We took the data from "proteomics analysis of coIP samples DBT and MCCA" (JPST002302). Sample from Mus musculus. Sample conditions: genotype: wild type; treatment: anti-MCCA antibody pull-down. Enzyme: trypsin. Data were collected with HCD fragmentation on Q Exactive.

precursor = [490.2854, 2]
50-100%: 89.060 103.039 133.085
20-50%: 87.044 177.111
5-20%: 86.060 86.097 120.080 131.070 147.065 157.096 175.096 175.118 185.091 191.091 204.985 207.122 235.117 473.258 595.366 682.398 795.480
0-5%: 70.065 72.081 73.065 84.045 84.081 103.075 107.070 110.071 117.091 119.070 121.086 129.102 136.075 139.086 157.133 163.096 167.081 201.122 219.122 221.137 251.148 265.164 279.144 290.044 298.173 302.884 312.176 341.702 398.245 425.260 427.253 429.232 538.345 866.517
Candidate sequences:
* [+42.0106]-AALSGLLHR (moderate, 75%)
Neutral mass: 978.556 Da
Fragment matches: 682.398 (y6), 185.091 (b2), 86.097 (immonium L/I), 157.096 (a2), 795.480 (y7), 86.060 (a1), 595.366 (y5), 175.118 (y1), 167.081 (b2-H2O), 110.071 (immonium H), 425.260 (y3), 341.702 (y6²⁺), 312.176 (y2), 298.173 (b3), 866.517 (y8), 398.245 (y7²⁺), 538.345 (y4)